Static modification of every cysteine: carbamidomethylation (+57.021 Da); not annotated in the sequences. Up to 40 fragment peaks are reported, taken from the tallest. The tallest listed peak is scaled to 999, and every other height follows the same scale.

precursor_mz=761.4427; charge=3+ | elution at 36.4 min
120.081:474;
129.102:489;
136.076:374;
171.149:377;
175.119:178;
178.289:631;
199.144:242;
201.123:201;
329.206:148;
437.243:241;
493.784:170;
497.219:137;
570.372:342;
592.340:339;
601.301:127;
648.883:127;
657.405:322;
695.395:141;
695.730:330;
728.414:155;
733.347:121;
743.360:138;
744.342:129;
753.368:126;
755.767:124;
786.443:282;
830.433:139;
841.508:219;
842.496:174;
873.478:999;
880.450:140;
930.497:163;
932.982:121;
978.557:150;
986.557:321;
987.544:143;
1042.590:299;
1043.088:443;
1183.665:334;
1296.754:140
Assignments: [(171.149, "a(2)"), (175.119, "y(1)"), (199.144, "b(2)"), (201.123, "int(IS)"), (329.206, "y(6)++"), (437.243, "y(8)++"), (493.784, "y(9)++"), (570.372, "y(5)"), (592.340, "b(10)++"), (601.301, "b(5)"), (648.883, "b(11)++"), (657.405, "y(6)"), (695.395, "y(18)+++"), (695.730, "y(18)+++ isotope"), (728.414, "y(19)+++"), (755.767, "parent-NH3+++"), (786.443, "y(7)"), (841.508, "y(15)++"), (873.478, "y(8)"), (986.557, "y(9)"), (1042.590, "y(18)++"), (1043.088, "y(18)++ isotope"), (1183.665, "b(10)"), (1296.754, "b(11)")]
Peptide call: VVECIKIILDLISESPIKGR (0.99)
Modified residues: only the fixed ones | Bond coverage: 10 of 19 | Taxon: Mus musculus | Precursor neutral mass: 2281.306 Da | Residues the ladder does not order: E3-I5, K6-D10, P16-G19

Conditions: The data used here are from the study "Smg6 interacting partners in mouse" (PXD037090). The sample material stems from Mus musculus. Recorded for this sample: material: chromatoid body from testis; genotype: control (Smg6 floxed, Ngn3-Cre negative); extract: DDX4 immunoprecipitation (chromatoid body isolation). The peptides result from digestion with trypsin. The mass spectrometer used was LTQ Orbitrap Elite, with HCD as the fragmentation method.